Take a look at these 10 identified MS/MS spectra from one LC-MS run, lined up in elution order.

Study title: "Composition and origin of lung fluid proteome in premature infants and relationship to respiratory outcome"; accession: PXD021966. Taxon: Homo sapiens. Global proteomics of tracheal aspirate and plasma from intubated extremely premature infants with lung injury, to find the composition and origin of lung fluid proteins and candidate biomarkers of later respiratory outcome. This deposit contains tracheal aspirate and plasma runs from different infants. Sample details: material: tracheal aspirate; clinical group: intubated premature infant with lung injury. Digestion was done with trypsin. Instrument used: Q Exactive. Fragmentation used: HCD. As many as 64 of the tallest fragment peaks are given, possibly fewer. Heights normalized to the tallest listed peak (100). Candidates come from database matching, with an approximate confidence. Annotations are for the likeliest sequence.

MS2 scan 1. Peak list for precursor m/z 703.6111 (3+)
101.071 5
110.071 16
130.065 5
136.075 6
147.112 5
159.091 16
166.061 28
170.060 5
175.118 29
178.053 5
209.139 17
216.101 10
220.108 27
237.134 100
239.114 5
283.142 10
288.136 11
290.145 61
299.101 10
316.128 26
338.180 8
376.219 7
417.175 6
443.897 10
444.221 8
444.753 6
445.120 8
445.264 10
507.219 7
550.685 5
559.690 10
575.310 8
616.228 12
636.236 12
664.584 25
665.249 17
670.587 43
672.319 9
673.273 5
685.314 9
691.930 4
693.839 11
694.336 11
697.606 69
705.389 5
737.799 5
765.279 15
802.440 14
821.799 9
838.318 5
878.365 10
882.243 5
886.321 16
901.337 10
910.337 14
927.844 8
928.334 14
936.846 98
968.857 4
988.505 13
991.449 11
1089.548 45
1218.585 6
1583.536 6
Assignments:
175.118,y1+
290.145,y2+
636.236,y5+
765.279,y6+
878.365,y7+
991.449,y8+
821.799,y13++
886.321,y14++
936.846,y15++
670.587,y16+++
237.134,b2+
338.180,b3+
559.690,b9++
616.228,b10++
910.337,b15++
927.844,y15-H2O++
928.334,y15-NH3++
550.685,b9-H2O++
901.337,b15-H2O++
209.139,a2+
697.606,p-H2O+++
239.114,internal-HT
110.071,imm. H
Interpretation: VHTEC[+57.0215]C[+57.0215]HGDLLEC[+57.0215]ADDR, carrying a sodium ion in place of a proton (+21.982 Da) at an undetermined site (confidence 0.90)

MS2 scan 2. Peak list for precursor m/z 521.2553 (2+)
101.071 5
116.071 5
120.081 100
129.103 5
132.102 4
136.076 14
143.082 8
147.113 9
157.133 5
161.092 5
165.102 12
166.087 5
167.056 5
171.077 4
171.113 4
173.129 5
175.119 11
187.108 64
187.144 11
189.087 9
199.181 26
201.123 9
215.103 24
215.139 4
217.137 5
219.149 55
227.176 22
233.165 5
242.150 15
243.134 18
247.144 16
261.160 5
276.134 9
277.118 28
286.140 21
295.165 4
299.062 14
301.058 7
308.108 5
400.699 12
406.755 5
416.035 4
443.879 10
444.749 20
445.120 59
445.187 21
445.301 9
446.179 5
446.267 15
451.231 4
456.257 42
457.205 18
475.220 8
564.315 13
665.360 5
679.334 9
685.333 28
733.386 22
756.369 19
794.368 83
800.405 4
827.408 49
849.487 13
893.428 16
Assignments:
175.119,y1+
685.333,y5+
756.369,y6+
827.408,y7+
215.103,b2+
286.140,b3+
187.108,a2+
242.150,internal-VAA
120.081,imm. F
Interpretation: DVAASEFFR (confidence 0.95)
Formula: C47H68N12O15
Theoretical neutral mass: 1040.4927 Da
Explained intensity: 31%

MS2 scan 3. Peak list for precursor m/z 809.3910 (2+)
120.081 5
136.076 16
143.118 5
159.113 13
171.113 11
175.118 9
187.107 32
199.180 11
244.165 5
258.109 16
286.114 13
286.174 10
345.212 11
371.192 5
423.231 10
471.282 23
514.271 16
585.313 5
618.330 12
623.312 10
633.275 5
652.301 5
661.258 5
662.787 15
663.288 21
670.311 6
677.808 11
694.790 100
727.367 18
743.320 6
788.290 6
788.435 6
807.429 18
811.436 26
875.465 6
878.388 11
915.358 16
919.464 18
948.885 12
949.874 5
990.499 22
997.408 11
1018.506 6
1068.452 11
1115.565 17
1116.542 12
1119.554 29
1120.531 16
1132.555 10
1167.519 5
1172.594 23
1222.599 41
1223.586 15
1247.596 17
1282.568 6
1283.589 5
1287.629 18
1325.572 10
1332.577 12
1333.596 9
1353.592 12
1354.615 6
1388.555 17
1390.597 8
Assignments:
175.118,y1+
618.330,y5+
788.435,y7+
875.465,y8+
990.499,y9+
1119.554,y10+
1247.596,y11+
258.109,b3+
371.192,b4+
743.320,b7+
1354.615,b13-H2O+
Interpretation: AGELQEDSGLC[+57.0215]VLAR (confidence 0.90)
Formula: C66H112N20O25S
Theoretical neutral mass: 1616.7828 Da
Explained intensity: 15%

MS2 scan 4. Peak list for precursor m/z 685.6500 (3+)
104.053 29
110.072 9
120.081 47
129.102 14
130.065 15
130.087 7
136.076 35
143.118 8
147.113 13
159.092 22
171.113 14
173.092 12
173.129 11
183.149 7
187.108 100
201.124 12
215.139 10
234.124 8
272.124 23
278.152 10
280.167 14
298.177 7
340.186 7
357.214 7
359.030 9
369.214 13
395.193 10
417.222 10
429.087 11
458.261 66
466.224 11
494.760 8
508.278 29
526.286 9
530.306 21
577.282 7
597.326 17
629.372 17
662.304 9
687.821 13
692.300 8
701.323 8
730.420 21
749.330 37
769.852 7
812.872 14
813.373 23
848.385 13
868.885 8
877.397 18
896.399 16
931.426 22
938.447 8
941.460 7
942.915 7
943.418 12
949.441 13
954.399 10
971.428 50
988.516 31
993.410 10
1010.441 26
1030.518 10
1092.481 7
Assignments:
147.113,y1+
278.152,y2+
812.872,y14++
877.397,y15++
942.915,y16++
971.428,y17++
171.113,b2+
129.102,y1-H2O+
130.087,y1-NH3+
868.885,y15-NH3++
143.118,a2+
104.053,imm. M
110.072,imm. H
120.081,imm. F
813.373,y14++ iso1
943.418,y16++ iso1
Interpretation: LGMESC[+57.0215]GIHETTFNSIMK (confidence 0.90)
Formula: C86H139N23O29S3
Theoretical neutral mass: 2053.9271 Da
Explained intensity: 26%

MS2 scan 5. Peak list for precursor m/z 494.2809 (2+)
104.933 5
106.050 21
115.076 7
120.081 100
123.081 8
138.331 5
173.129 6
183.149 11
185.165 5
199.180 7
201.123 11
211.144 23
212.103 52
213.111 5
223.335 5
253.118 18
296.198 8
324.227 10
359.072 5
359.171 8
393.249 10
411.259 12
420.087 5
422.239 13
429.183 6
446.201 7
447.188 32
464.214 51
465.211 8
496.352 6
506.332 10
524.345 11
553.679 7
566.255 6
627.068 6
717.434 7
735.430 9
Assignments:
106.050,y1+
253.118,y2+
464.214,y4+
201.123,b2+
411.259,b4+
524.345,b5+
446.201,y4-H2O+
447.188,y4-NH3+
296.198,b3-H2O+
393.249,b4-H2O+
506.332,b5-H2O+
717.434,b7-H2O+
173.129,a2+
496.352,a5+
183.149,internal-LP-CO
211.144,internal-LP
212.103,internal-PN
324.227,internal-LPL
359.171,internal-PNF
422.239,internal-PLPN
120.081,imm. F
Interpretation: ISLPLPNFS (confidence 0.99)
Formula: C47H74N10O13
Theoretical neutral mass: 986.5437 Da
Explained intensity: 81%

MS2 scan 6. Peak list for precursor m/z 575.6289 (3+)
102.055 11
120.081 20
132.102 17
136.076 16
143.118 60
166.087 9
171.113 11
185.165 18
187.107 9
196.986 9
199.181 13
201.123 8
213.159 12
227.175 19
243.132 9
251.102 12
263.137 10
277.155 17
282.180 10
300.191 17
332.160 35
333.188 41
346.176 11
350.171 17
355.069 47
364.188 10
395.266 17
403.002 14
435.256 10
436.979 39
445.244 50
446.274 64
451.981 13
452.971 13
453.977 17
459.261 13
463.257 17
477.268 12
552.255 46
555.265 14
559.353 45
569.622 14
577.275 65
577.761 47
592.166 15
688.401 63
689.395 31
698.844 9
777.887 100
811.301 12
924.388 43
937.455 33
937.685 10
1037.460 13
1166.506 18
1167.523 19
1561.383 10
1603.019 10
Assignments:
333.188,y3+
446.274,y4+
559.353,y5+
688.401,y6+
698.844,y12++
777.887,y14++
171.113,b2+
811.301,b8+
924.388,b9+
1037.460,b10+
1166.506,b11+
143.118,a2+
569.622,p-H2O+++
102.055,imm. E
Interpretation: GLGTDEDTLIEILASR + a sodium ion in place of a proton (+21.982 Da) (site open) (confidence 0.90)

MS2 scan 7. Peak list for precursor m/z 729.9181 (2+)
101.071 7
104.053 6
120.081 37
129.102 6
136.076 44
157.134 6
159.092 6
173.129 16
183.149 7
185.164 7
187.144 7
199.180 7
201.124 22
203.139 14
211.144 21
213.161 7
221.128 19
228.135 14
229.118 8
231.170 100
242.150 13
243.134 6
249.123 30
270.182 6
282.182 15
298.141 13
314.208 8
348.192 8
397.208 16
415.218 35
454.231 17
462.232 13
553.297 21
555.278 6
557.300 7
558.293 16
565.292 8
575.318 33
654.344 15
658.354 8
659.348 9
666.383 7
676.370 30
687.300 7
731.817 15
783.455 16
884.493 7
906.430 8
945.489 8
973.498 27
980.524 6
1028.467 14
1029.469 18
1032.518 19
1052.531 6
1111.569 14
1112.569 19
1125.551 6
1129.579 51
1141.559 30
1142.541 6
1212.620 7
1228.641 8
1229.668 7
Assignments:
231.170,y2+
783.455,y8+
884.493,y9+
249.123,b2+
348.192,b3+
462.232,b4+
575.318,b5+
676.370,b6+
973.498,b9+
1129.579,b11+
1228.641,b12+
213.161,y2-H2O+
557.300,b5-H2O+
558.293,b5-NH3+
658.354,b6-H2O+
659.348,b6-NH3+
1111.569,b11-H2O+
1112.569,b11-NH3+
221.128,a2+
201.124,internal-EV-CO
228.135,internal-NI
229.118,internal-EV
270.182,internal-GVL
298.141,internal-PAE
397.208,internal-PAEV
454.231,internal-PAEVG
553.297,internal-PAEVGV
120.081,imm. F
Interpretation: TFVNITPAEVGVLV (confidence 0.99)
Formula: C68H111N15O20
Theoretical neutral mass: 1457.8130 Da
Explained intensity: 58%

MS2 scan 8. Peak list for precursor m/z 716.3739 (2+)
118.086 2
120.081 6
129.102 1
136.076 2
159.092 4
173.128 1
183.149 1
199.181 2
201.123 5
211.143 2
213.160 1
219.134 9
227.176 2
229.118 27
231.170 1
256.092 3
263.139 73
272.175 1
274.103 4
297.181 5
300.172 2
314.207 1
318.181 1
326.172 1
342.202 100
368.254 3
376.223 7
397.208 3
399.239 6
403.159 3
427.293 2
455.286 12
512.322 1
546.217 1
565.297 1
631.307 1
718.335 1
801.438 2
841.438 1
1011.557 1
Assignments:
118.086,y1+
219.134,y2+
801.438,y8+
1011.557,y10+
274.103,b3+
631.307,b6+
841.438,b8+
201.123,y2-H2O+
256.092,b3-H2O+
403.159,b4-H2O+
120.081,imm. F
Interpretation: DGTFPLPIGESVTV (confidence 0.90)
Formula: C65H102N14O22
Theoretical neutral mass: 1430.7293 Da
Explained intensity: 12%

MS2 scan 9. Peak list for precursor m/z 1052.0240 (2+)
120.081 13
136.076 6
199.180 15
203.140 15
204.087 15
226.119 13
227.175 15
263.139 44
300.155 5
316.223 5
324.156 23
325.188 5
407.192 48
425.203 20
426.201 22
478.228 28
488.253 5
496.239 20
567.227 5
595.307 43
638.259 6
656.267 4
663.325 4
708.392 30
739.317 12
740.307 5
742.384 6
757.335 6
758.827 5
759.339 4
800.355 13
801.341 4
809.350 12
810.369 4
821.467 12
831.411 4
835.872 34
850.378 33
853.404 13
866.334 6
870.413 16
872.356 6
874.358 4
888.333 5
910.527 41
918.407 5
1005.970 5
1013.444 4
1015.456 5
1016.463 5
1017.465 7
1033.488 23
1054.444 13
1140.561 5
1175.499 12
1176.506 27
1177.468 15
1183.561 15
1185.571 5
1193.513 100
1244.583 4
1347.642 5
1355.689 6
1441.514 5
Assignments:
203.140,y2+
316.223,y3+
910.527,y9+
300.155,b3+
757.335,b7+
870.413,b8+
1033.488,b9+
1193.513,b10+
739.317,b7-H2O+
740.307,b7-NH3+
853.404,b8-NH3+
1016.463,b9-NH3+
1175.499,b10-H2O+
324.156,internal-PPE
425.203,internal-PPET
496.239,internal-PPETA
595.307,internal-PPETAV
136.076,imm. Y
1017.465,b9-NH3+ iso1
Interpretation: EGILNDDIYC[+57.0215]PPETAVLLA (confidence 0.90)
Formula: C93H147N21O32S
Theoretical neutral mass: 2102.0242 Da
Explained intensity: 41%

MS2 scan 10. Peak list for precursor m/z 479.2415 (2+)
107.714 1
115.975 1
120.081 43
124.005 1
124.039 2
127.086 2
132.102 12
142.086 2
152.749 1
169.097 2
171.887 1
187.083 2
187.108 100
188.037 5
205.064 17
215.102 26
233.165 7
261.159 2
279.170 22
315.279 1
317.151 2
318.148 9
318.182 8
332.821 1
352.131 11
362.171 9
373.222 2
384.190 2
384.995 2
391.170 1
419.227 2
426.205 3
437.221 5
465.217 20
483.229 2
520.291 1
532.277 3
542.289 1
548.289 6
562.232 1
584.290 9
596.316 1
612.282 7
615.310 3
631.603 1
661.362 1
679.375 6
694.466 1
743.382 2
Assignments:
132.102,y1+
279.170,y2+
426.205,y3+
483.229,y4+
596.316,y5+
743.382,y6+
215.102,b2+
362.171,b3+
532.277,b5+
261.159,y2-H2O+
419.227,y4-CH4SO+
465.217,y4-H2O+
187.108,a2+
205.064,internal-GM[+15.9949]
318.148,internal-LGM[+15.9949]
318.182,internal-FLG
352.131,internal-GM[+15.9949]F
120.081,imm. F
Interpretation: DVFLGM[+15.9949]FL (confidence 0.99)
Formula: C46H68N8O12S
Theoretical neutral mass: 956.4677 Da
Explained intensity: 78%